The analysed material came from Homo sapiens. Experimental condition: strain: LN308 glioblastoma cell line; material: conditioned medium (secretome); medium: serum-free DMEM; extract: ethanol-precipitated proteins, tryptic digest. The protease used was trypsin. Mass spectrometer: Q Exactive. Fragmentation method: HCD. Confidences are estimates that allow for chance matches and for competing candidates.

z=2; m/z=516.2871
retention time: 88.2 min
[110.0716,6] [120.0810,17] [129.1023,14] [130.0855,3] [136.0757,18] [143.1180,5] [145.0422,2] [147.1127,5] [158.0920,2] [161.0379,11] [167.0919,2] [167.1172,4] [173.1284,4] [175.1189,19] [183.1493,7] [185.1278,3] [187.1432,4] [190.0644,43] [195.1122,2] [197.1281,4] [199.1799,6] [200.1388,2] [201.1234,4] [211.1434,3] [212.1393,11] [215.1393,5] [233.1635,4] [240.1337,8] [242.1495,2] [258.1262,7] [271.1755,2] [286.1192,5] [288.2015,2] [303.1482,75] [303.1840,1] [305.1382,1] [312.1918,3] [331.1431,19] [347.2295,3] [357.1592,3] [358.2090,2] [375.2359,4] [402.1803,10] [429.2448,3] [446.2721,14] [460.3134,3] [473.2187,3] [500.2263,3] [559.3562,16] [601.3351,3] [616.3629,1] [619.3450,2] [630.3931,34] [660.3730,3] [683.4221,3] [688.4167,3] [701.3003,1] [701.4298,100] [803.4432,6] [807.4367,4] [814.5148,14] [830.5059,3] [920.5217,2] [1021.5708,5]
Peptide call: [Carbamidomethyl]-C[Carbamidomethyl]LAALASLR
Est. probability: 0.75
Neutral mass: 1030.560 Da
Assignments:
[110.0716,6][unassigned] [120.0810,17][unassigned] [129.1023,14][unassigned] [130.0855,3][unassigned] [136.0757,18][unassigned] [143.1180,5][unassigned] [145.0422,2][unassigned] [147.1127,5][unassigned] [158.0920,2][y1-NH3] [161.0379,11][unassigned] [167.0919,2][unassigned] [167.1172,4][unassigned] [173.1284,4][SL-CO internal] [175.1189,19][y1] [183.1493,7][unassigned] [185.1278,3][LA internal] [187.1432,4][unassigned] [190.0644,43][a1] [195.1122,2][unassigned] [197.1281,4][unassigned] [199.1799,6][unassigned] [200.1388,2][unassigned] [201.1234,4][SL internal] [211.1434,3][unassigned] [212.1393,11][unassigned] [215.1393,5][unassigned] [233.1635,4][unassigned] [240.1337,8][unassigned] [242.1495,2][unassigned] [258.1262,7][unassigned] [271.1755,2][y2-NH3] [286.1192,5][unassigned] [288.2015,2][y2] [303.1482,75][a2] [303.1840,1][unassigned] [305.1382,1][unassigned] [312.1918,3][unassigned] [331.1431,19][b2] [347.2295,3][unassigned] [357.1592,3][unassigned] [358.2090,2][y3-NH3] [375.2359,4][y3] [402.1803,10][b3] [429.2448,3][y4-NH3] [446.2721,14][y4] [460.3134,3][unassigned] [473.2187,3][b4] [500.2263,3][unassigned] [559.3562,16][y5] [601.3351,3][unassigned] [616.3629,1][unassigned] [619.3450,2][unassigned] [630.3931,34][y6] [660.3730,3][unassigned] [683.4221,3][y7-H2O] [688.4167,3][unassigned] [701.3003,1][unassigned] [701.4298,100][y7] [803.4432,6][unassigned] [807.4367,4][unassigned] [814.5148,14][y8] [830.5059,3][unassigned] [920.5217,2][unassigned] [1021.5708,5][unassigned]